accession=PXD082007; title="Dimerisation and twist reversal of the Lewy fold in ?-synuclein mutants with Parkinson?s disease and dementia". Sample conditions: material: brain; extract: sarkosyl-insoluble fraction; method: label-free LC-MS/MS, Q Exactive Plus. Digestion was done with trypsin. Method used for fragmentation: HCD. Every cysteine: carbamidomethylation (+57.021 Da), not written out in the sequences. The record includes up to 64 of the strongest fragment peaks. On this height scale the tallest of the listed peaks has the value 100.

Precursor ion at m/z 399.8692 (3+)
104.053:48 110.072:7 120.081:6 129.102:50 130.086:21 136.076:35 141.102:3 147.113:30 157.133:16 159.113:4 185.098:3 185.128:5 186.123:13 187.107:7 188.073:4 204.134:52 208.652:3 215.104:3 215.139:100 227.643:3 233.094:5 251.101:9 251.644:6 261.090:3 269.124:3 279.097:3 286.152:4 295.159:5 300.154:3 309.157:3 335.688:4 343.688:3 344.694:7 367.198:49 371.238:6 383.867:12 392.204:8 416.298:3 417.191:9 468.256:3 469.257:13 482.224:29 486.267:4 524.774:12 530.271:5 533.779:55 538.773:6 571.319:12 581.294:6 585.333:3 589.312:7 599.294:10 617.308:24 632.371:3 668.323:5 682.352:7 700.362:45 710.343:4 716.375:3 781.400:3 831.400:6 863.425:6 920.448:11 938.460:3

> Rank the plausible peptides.
MERLSVDYGK (confidence 99%)

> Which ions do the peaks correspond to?
104.053 -> imm. M, 129.102 -> y1-H2O+, 130.086 -> y1-NH3+, 136.076 -> imm. Y, 147.113 -> y1+, 186.123 -> y2-H2O+, 187.107 -> y2-NH3+, 204.134 -> y2+, 215.104 -> internal VD, 233.094 -> a2+, 251.101 -> internal DY-CO, 261.090 -> b2+, 279.097 -> internal DY, 286.152 -> internal ER, 300.154 -> b5-H2O++, 309.157 -> b5++, 367.198 -> y3+, 417.191 -> b3+, 469.257 -> y8++, 482.224 -> y4+, 486.267 -> internal ERLS, 524.774 -> y9-H2O++, 530.271 -> b4+, 533.779 -> y9++, 581.294 -> y5+, 589.312 -> a5+, 599.294 -> b5-H2O+, 617.308 -> b5+, 668.323 -> y6+, 716.375 -> b6+, 831.400 -> b7+

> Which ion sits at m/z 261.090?
The ion b2+ gives the peak at m/z 261.090; it corresponds to the first 2 residues (ME), charge 1+.

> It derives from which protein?
Tubulin alpha-1A chain (TUBA1A, Q71U36), residues 154 to 163 (shared; other genes: 4).

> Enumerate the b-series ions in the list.
b2, b3, b4, b5, b6 and b7.

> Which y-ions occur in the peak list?
y1, y2, y3, y4, y5, y6, y8 and y9.